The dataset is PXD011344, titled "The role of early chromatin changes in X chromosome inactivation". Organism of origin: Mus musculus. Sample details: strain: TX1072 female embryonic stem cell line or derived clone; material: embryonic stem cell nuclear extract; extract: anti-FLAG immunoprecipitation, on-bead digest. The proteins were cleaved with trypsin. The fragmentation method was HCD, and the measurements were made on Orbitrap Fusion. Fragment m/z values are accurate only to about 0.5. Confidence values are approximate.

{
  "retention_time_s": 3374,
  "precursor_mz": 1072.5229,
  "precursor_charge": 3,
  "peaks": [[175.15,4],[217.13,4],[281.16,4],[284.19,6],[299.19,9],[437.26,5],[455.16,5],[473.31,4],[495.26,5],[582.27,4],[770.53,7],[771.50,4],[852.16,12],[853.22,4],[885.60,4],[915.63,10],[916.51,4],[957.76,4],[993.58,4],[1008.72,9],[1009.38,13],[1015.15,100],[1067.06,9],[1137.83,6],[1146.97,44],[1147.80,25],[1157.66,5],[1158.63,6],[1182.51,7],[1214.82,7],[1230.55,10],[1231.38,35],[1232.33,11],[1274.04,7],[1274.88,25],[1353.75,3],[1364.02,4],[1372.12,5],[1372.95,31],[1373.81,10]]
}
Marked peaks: 770.53 (y7), 1157.66 (y12), 1372.95 (y14 +NT), 1146.97 (y23++), 1182.51 (y24++ +A), 1230.55 (y25++ +P), 1274.04 (y26++ +S), 1372.12 (y28++ +PV), 473.31 (b6), 1137.83 (y23-H2O++), 1008.72 (y32-H2O+++), 455.16 (b6-H2O), 771.50 (y7 isotope), 1373.81 (y14 isotope)
ID: SSPGGSPVSPAPPLTDHSDGNTGGSSVGPQLLSR
Probability correct: 90%
Modifications: none
Molecular formula: C134H215N41O51
Theoretical neutral mass: 3214.5491 Da
Precursor mass error: -0.7 ppm
Cleavages seen: 8 of 33
Species: Mus musculus
Measured neutral mass: 3214.547 Da
Order not fixed by the main ion series: S1-S6, P7-V8, P12-G20, N21-T22, G23-V27, G28-R34